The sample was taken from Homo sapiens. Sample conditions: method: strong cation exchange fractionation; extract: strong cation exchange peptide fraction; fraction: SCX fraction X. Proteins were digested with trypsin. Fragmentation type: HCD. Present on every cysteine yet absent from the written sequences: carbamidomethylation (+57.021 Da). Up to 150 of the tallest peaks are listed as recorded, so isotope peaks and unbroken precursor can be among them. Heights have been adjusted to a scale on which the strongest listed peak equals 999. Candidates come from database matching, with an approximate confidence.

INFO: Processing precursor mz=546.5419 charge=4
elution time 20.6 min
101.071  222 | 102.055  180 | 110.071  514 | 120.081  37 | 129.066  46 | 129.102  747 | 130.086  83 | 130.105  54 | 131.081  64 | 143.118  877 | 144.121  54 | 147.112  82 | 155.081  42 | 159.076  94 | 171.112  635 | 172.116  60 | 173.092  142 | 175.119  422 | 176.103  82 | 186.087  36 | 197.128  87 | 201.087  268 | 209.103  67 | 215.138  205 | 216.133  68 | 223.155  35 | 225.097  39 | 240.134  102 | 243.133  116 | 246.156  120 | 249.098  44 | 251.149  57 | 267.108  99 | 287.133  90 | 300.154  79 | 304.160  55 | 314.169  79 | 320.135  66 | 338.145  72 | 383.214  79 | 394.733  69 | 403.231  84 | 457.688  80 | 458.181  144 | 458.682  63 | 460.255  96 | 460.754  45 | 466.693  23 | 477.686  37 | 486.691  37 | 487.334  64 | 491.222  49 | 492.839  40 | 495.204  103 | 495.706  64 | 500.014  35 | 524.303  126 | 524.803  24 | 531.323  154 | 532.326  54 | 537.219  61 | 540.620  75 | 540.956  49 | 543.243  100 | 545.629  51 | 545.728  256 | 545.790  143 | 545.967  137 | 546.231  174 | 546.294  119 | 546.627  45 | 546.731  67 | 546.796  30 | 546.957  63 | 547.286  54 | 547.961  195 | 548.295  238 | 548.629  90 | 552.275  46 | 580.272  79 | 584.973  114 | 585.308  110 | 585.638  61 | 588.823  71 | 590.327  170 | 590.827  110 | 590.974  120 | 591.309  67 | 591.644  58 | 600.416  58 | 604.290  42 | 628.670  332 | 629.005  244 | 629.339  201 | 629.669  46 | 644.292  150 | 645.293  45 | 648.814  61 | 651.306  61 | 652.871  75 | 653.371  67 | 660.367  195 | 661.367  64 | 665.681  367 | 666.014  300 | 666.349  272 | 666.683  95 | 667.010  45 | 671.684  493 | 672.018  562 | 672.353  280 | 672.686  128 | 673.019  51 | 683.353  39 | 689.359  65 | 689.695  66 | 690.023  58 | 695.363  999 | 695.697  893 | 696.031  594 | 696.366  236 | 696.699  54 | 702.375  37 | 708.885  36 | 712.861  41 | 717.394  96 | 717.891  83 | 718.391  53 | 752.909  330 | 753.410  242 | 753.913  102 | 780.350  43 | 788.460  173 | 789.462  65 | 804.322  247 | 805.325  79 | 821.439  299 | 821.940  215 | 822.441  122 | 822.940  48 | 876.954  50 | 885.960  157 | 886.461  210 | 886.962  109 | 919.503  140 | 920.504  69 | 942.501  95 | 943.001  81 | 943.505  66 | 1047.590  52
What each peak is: {"175.119": "y1", "304.160": "y2", "403.231": "y3", "531.323": "y4", "660.367": "y5", "788.460": "y6", "394.733": "y6^2", "919.503": "y7", "460.255": "y7^2", "1047.590": "y8", "524.303": "y8^2", "588.823": "y9^2", "652.871": "y10^2", "717.394": "y11^2", "752.909": "y12^2", "821.439": "y13^2", "885.960": "y14^2", "590.974": "y14^3", "942.501": "y15^2", "628.670": "y15^3", "671.684": "y16^3", "695.363": "y17^3", "171.112": "b2", "300.154": "b3", "287.133": "y2-NH3", "876.954": "y14-H2O^2", "143.118": "a2", "173.092": "internal-AE-CO", "201.087": "internal-AE", "209.103": "internal-HA", "215.138": "internal-EI-CO", "243.133": "internal-EI", "249.098": "internal-EH-H2O", "267.108": "internal-EH", "314.169": "internal-AEI", "320.135": "internal-EHA-H2O", "338.145": "internal-EHA", "102.055": "imm(E)", "110.071": "imm(H)", "144.121": "a2 iso1", "172.116": "b2 iso1", "460.754": "y7^2 iso1", "524.803": "y8^2 iso1", "532.326": "y4 iso1", "591.309": "y14^3 iso1", "591.644": "y14^3 iso2", "629.005": "y15^3 iso1", "629.339": "y15^3 iso2", "629.669": "y15^3 iso3", "653.371": "y10^2 iso1", "661.367": "y5 iso1", "672.018": "y16^3 iso1", "672.353": "y16^3 iso2", "672.686": "y16^3 iso3", "695.697": "y17^3 iso1", "696.031": "y17^3 iso2", "696.366": "y17^3 iso3", "717.891": "y11^2 iso1", "718.391": "y11^2 iso2", "753.410": "y12^2 iso1", "753.913": "y12^2 iso2", "789.462": "y6 iso1", "821.940": "y13^2 iso1", "822.441": "y13^2 iso2", "822.940": "y13^2 iso3", "886.461": "y14^2 iso1", "886.962": "y14^2 iso2", "920.504": "y7 iso1", "943.001": "y15^2 iso1", "943.505": "y15^2 iso2"}
Candidates:
* VAEIEHAEKEKMKEKVER - 99%
Modified residues: none
Calculated mass: 2182.1416 Da
Bond coverage: 17 of 17
Observed mass: 2182.138 Da